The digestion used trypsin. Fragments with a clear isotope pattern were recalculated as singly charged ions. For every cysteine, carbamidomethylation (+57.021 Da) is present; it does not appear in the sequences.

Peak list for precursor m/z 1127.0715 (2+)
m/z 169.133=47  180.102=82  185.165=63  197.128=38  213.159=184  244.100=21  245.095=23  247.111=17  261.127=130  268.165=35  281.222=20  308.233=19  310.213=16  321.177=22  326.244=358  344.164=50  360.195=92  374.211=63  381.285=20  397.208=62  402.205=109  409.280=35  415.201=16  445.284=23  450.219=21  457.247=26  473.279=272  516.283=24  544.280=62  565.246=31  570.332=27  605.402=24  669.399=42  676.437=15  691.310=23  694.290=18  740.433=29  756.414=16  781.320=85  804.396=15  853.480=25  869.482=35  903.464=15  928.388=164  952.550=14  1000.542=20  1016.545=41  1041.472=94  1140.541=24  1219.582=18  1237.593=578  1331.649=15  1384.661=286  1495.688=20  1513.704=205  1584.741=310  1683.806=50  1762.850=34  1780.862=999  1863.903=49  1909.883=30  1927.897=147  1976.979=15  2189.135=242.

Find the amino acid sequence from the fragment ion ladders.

Charge 2+ and m/z 1127.0715 put the neutral mass of the precursor at 2252.128 Da.

With water plus a proton (19.018) as the starting point, the y ladder from the C-terminus reads:
y 321.177: +302.159 = a gap, left open
y 450.219: +129.042 = E
y 565.246: +115.027 = D
y 694.290: +129.044 = E
y 781.320: +87.030 = S
y 928.388: +147.068 = F
y 1041.472: +113.084 = L/I
y 1140.541: +99.069 = V
y 1237.593: +97.052 = P
y 1384.661: +147.068 = F
y 1513.704: +129.043 = E
y 1584.741: +71.037 = A
y 1683.806: +99.065 = V
y 1780.862: +97.056 = P
y 1927.897: +147.035 = M(+15.99)
MH+ exceeds the last y ion by 325.24, corresponding to a gap, left open

b ions in order from the N-terminus, measured from a proton (1.007):
b2 213.159: +212.152 = tentatively L/I + V, order unknown
b3 326.244: +113.085 = L/I
b4 473.279: +147.035 = M(+15.99)
b5 570.332: +97.053 = P
b6 669.399: +99.067 = V
b7 740.433: +71.034 = A
b8 869.482: +129.049 = E
b9 1016.545: +147.063 = F

Reading, N- to C-terminus: <gap 212.152>LM(ox)PVAEFPVLFSEDE<gap 302.159> (unresolved stretches are given as masses). I and L are not distinguished.

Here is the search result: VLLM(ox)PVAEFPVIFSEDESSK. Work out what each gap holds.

The gap of 212.152 is VL, calculated 212.152.
The gap of 302.159 is SSK, calculated 302.159.
The whole peptide comes to 2252.129 Da, against 2252.128 measured.

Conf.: 99%
Assigned peaks: internal PV-CO 169.133, a(2) 185.165, internal PV 197.128, b(2) 213.159, internal M(ox)P 245.095, internal LM(ox) 261.127, internal PVA 268.165, b(3)-H2O 308.233, internal PVI 310.213, y(3) 321.177, b(3) 326.244, internal M(ox)PV 344.164, internal LLM(ox) 374.211, internal PVAE 397.208, b(4)-CH4SO 409.280, internal M(ox)PVA 415.201, a(4) 445.284, y(4) 450.219, internal LM(ox)PV 457.247, b(4) 473.279, internal PVAEF 544.280, y(5) 565.246, b(5) 570.332, b(6)-CH4SO 605.402, b(6) 669.399, b(7)-CH4SO 676.437, y(6) 694.290, b(7) 740.433, y(7) 781.320, b(8) 869.482, y(8) 928.388, b(9)-CH4SO 952.550, b(9) 1016.545, y(9) 1041.472, y(10) 1140.541, y(11)-H2O 1219.582, y(11) 1237.593, y(12) 1384.661, y(13)-H2O 1495.688, y(13) 1513.704, y(14) 1584.741, y(15) 1683.806, y(16)-H2O 1762.850, y(16) 1780.862, y(17)-CH4SO 1863.903, y(17)-H2O 1909.883, y(17) 1927.897, y(18)-CH4SO 1976.979